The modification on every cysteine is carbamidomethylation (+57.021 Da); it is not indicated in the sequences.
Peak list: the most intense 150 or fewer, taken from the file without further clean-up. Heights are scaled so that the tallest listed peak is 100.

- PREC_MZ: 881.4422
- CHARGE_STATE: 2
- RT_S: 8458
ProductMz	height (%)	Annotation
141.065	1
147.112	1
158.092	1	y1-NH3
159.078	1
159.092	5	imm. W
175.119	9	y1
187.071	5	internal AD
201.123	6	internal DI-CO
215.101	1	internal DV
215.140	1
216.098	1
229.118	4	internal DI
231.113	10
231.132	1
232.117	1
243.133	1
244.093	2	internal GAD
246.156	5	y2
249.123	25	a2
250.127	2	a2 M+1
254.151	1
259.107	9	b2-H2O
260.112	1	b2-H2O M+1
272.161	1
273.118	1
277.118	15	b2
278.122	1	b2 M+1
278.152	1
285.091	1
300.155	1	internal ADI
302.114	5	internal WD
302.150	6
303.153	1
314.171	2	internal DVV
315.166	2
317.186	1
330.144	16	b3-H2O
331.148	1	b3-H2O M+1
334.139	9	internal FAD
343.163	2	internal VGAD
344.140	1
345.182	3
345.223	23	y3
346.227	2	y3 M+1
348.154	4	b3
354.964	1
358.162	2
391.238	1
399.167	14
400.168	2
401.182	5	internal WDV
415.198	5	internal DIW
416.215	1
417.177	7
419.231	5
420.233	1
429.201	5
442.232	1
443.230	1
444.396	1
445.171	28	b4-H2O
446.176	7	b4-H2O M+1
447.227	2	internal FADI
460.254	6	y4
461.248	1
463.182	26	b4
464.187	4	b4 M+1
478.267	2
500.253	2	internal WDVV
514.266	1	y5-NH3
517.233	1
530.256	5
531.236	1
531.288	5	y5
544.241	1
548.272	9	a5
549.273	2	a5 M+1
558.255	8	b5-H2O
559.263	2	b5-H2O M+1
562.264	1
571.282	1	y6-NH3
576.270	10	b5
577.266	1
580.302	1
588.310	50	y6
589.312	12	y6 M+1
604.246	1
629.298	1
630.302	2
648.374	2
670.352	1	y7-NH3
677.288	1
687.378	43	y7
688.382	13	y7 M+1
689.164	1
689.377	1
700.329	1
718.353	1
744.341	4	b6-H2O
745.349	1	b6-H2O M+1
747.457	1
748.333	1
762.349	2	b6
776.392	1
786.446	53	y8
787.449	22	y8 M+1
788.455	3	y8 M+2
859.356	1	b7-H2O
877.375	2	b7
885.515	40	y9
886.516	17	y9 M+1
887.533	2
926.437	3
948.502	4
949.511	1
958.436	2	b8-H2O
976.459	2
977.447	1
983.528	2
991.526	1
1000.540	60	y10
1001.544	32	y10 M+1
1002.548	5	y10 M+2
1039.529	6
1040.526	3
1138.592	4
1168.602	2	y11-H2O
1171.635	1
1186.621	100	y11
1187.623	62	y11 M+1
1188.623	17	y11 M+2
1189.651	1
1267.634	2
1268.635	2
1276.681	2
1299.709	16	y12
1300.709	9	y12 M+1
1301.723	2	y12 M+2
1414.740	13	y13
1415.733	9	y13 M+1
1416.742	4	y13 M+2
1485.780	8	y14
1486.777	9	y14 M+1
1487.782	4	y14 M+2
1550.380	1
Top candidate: EFADIWDVVVGADVAR (very high, 99%)
Calculated monoisotopic mass: 1760.8733 Da
Error: -2.0 ppm
From protein: ABC-type antimicrobial peptide transporter, permease component (Bd1112, Q6MNW8)
Protein positions: 139-154
Organism: Bdellovibrio bacteriovorus
Measured neutral mass: 1760.870 Da

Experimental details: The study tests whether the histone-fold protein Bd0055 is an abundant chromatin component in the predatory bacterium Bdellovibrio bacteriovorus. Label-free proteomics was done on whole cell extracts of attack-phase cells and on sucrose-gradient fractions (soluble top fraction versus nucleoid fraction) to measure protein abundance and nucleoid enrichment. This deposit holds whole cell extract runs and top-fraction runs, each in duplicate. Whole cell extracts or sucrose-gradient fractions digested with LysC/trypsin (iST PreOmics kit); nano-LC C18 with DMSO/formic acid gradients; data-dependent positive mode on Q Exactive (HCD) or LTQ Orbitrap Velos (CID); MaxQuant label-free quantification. Digestion enzyme: trypsin. For these spectra the fragmentation method was HCD.